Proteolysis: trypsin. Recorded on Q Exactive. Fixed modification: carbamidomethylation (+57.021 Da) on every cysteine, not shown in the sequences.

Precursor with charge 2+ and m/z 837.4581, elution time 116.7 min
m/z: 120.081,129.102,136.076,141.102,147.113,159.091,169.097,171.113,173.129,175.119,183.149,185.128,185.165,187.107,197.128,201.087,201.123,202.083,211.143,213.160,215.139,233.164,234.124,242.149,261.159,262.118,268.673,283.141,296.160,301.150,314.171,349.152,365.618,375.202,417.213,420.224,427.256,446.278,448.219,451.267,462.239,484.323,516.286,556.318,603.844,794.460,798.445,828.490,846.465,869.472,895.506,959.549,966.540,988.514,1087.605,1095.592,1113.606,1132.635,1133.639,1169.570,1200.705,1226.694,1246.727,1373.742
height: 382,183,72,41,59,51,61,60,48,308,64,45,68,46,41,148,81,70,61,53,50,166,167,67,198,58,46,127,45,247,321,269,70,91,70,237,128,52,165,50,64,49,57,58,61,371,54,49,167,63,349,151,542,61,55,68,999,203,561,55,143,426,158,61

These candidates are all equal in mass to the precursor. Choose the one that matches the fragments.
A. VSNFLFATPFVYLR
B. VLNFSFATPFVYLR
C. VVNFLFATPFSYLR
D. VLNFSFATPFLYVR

A
The number of matched b and y ions is 11 for A, 7 for B, 2 for C and 6 for D.

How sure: almost certain
Ions assigned: immonium F (120.081) | immonium Y (136.076) | b(2)-H2O (169.097) | y(1) (175.119) | b(2) (187.107) | internal SN (202.083) | internal FL-CO (233.164) | internal NF-CO (234.124) | internal FL (261.159) | internal NF (262.118) | b(3)-H2O (283.141) | b(3) (301.150) | internal SNF (349.152) | internal NFL (375.202) | internal FATP (417.213) | a(4) (420.224) | b(4) (448.219) | y(3) (451.267) | y(6) (794.460) | y(7) (895.506) | y(8) (966.540) | y(9)-H2O (1095.592) | y(9) (1113.606) | y(10) (1226.694) | y(11) (1373.742)